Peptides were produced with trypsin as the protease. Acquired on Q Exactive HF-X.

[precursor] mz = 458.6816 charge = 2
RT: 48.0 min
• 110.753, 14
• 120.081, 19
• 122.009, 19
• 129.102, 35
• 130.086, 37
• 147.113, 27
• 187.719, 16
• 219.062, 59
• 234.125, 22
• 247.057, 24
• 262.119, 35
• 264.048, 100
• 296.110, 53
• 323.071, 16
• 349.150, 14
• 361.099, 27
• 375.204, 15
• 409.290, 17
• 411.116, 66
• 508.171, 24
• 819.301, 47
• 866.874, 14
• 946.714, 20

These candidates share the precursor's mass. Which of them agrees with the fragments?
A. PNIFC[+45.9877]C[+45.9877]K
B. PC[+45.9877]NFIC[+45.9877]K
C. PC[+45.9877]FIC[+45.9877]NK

B
The b and y ions that match come to 3 for A, 6 for B and 4 for C.

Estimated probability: 99%
Fragment assignments:
264.048 internal C[+45.9877]N
411.116 internal C[+45.9877]NF
219.062 a2
296.110 y2
819.301 y6
130.086 y1-NH3
262.119 internal NF
129.102 y1-H2O
147.113 y1
361.099 b3
247.057 b2
508.171 b4
234.125 internal NF-CO
120.081 imm(F)
375.204 internal NFI